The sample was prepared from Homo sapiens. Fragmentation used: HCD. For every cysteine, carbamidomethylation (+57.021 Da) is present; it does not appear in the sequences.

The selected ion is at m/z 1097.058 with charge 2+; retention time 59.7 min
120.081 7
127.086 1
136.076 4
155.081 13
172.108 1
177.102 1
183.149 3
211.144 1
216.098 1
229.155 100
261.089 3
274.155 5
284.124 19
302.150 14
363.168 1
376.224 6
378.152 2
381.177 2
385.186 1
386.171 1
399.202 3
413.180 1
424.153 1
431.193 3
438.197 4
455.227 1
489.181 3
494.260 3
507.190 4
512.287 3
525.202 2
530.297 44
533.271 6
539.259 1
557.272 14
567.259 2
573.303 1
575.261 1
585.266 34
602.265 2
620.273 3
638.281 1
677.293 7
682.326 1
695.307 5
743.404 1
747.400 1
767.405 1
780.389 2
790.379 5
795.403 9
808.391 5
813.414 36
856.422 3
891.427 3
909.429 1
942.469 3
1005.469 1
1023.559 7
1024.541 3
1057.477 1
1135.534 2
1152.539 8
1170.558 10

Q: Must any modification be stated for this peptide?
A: None to report.

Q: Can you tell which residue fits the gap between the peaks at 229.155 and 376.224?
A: The difference is 147.069, which corresponds to phenylalanine (F), residue mass 147.068.

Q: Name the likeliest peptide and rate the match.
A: EMYTLGITNFPIPGEPGFPL (0.99)

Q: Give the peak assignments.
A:
229.16 → y2
376.22 → y3
530.30 → y5
813.41 → y8
1023.56 → y10
261.09 → b2
424.15 → b3
525.20 → b4
638.28 → b5
695.31 → b6
808.39 → b7
909.43 → b8
1170.56 → b10
211.14 → y2-H2O
795.40 → y8-H2O
507.19 → b4-H2O
620.27 → b5-H2O
677.29 → b6-H2O
790.38 → b7-H2O
891.43 → b8-H2O
1005.47 → b9-H2O
1152.54 → b10-H2O
127.09 → internal PG-CO
155.08 → internal PG
216.10 → internal TN
284.12 → internal PGE
302.15 → internal PGF
363.17 → internal TNF
381.18 → internal PGEP
399.20 → internal PGFP
431.19 → internal EPGF
438.20 → internal PGEPG
494.26 → internal PIPGE
585.27 → internal PGEPGF
120.08 → immonium F
136.08 → immonium Y

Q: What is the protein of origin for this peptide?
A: Actin-related protein 2/3 complex subunit 3 (ARPC3, O15145), residues 94 to 113.

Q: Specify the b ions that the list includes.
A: b2, b3, b4, b5, b6, b7, b8 and b10.

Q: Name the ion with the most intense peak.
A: m/z 229.155 is labelled y2, which refers to the last 2 residues (PL), charge 1+.